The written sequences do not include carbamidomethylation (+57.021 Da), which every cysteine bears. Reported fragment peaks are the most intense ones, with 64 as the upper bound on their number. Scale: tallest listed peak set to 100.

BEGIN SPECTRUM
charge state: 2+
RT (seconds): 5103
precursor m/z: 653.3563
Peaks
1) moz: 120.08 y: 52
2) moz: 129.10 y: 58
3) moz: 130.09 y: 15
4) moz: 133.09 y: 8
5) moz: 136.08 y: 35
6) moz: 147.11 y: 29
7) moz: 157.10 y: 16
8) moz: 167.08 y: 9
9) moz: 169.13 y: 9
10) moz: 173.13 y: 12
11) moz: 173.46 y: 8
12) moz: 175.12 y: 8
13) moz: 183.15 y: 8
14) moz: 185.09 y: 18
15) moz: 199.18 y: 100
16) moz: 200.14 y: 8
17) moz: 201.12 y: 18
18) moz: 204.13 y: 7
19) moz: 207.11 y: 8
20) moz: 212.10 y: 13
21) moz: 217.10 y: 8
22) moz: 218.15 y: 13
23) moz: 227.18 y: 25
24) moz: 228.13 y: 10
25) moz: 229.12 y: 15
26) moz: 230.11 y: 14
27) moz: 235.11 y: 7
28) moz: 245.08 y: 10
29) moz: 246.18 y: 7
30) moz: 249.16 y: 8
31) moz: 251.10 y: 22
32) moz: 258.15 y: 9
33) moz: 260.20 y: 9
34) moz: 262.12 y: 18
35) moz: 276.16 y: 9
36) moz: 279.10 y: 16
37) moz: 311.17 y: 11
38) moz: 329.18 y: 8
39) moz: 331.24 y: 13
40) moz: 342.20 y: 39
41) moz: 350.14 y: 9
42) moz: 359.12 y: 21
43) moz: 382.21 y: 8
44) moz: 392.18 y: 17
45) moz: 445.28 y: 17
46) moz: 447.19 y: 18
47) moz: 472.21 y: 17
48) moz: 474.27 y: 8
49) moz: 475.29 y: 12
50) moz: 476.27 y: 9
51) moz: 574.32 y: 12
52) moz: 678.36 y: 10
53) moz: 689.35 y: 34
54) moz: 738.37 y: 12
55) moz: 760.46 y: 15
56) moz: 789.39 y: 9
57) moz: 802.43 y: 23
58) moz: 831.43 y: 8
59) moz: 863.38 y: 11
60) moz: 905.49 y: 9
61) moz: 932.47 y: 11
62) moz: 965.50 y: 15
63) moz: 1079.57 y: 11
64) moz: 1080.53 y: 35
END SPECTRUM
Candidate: PSFDVSVVTQVK
Assignment confidence: 99%
Alternative assignments: -
PTMs: none
Chemical formula: C59H96N14O19
Calculated mass: 1304.6976 Da
Error: +0.3 ppm
Bonds covered: 7 of 11
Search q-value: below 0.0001
Species: Fusobacterium nucleatum
Measured neutral mass: 1304.698 Da
Assignments: immonium F = 120.08; y1-H2O = 129.10; y1-NH3 = 130.09; y1 = 147.11; a2 = 157.10; b2-H2O = 167.08; b2 = 185.09; y2 = 246.18; b4 = 447.19; y4 = 475.29; y7 = 760.46; b8 = 831.43; b9 = 932.47
Likely also present: LLDYIDENLAK (2+, m/z 653.85): y2 = 218.15; b2 = 227.18; y3 = 331.24; b3 = 342.20; y4 = 445.28; y5 = 574.32; y6 = 689.35; y7 = 802.43; y8 = 965.50; y9 = 1080.53

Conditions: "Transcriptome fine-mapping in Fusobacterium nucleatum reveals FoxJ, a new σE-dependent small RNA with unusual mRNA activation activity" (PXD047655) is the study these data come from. The sample under study is from Fusobacterium nucleatum subsp. nucleatum ATCC 23726. The sample: strain: ATCC 23726; material: cells; genome: NZ_CP028109.1. The proteins had been digested by trypsin. Which instrument and fragmentation? Orbitrap Fusion and HCD.